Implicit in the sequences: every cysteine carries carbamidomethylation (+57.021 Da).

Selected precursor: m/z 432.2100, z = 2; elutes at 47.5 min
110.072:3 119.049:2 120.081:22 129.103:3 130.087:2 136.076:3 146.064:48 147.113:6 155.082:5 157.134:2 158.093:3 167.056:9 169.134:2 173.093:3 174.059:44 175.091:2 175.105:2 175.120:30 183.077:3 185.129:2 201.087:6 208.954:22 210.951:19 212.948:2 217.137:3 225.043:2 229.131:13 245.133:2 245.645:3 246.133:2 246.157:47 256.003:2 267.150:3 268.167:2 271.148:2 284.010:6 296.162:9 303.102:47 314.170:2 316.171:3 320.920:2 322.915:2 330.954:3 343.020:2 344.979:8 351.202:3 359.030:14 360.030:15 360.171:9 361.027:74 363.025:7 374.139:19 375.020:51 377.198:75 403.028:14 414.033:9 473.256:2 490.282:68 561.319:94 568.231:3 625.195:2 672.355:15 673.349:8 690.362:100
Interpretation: [Acetyl]-MEALMAR
Conf.: near certain
Mods: acetylation on the N-terminus
Molecular formula: C35H62N10O11S2
Calculated mass: 862.4041 Da
Mass error: +1.6 ppm
Cleavages seen: 6 of 6
From protein: 72 kDa type IV collagenase (MMP2, P08253)
Position in protein: 1-7
Species: Homo sapiens
Measured neutral mass: 862.405 Da
Residues the ladder does not order: none
Identified fragments:
146.064	a1
157.134	int AL-CO
158.093	y1-NH3
173.093	int EA-CO
174.059	b1
175.120	y1
183.077	int EA-H2O
185.129	int AL
201.087	int EA
217.137	int LM-CO
229.131	y2-NH3
245.133	int LM
245.645	y4^2
246.157	y2
296.162	int EAL-H2O
303.102	b2
314.170	int EAL
316.171	int ALM
360.171	y3-NH3
374.139	b3
377.198	y3
473.256	y4-NH3
490.282	y4
561.319	y5
672.355	y6-H2O
690.362	y6

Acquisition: The sample was taken from Homo sapiens. Protease used: trypsin. Tandem mass spectra were obtained by HCD.